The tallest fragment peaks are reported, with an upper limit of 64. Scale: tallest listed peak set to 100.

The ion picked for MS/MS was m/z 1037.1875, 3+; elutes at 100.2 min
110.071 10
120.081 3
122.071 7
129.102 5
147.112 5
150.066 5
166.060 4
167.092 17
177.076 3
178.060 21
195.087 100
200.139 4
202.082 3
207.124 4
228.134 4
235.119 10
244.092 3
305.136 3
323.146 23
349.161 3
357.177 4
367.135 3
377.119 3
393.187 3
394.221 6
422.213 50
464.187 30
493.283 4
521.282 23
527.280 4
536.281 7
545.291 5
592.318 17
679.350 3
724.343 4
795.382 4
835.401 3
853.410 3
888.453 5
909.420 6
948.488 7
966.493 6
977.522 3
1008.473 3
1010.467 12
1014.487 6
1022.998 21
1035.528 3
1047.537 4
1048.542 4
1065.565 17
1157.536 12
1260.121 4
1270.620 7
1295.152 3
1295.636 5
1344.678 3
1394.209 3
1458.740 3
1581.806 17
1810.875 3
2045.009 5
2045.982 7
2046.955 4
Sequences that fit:
1. GHQVVASSSLVPHNDPTLLFTNAGMNQFK - 0.99
Calculated mass: 3108.5451 Da | Error: -1.4 ppm | Matched intensity: 81% | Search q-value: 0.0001 | Protein match: Alanine--tRNA ligase (alaS, Q8X3W8) | Precursor neutral mass: 3108.541 Da
Marked peaks:
m/z 110.071: imm(H)
m/z 120.081: imm(F)
m/z 129.102: y1-H2O
m/z 147.112: y1
m/z 167.092: a2
m/z 177.076: b2-H2O
m/z 195.087: b2
m/z 200.139: QV-CO internal
m/z 207.124: PH-CO internal
m/z 228.134: QV internal
m/z 235.119: PH internal
m/z 305.136: b3-H2O
m/z 323.146: b3
m/z 349.161: PHN internal
m/z 367.135: HND internal
m/z 394.221: a4
m/z 422.213: b4
m/z 464.187: PHND internal
m/z 493.283: a5
m/z 521.282: b5
m/z 536.281: y4
m/z 592.318: b6
m/z 679.350: b7
m/z 724.343: y6
m/z 795.382: y7
m/z 835.401: b9-H2O
m/z 853.410: b9
m/z 909.420: y8
m/z 948.488: b10-H2O
m/z 966.493: b10
m/z 1010.467: y9
m/z 1014.487: y18-NH3^2
m/z 1022.998: y18^2
m/z 1048.542: b11-NH3
m/z 1065.565: b11
m/z 1157.536: y10
m/z 1270.620: y11
m/z 1394.209: y26^2
m/z 1581.806: y14
m/z 1810.875: y16

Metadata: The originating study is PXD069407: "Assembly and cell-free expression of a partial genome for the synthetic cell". Conditions of this sample: material: cell-free expression reaction (PURE system); time: 16 h at 37 °C; extract: tryptic digest. The proteins were cleaved with trypsin. MS instrument: Q Exactive.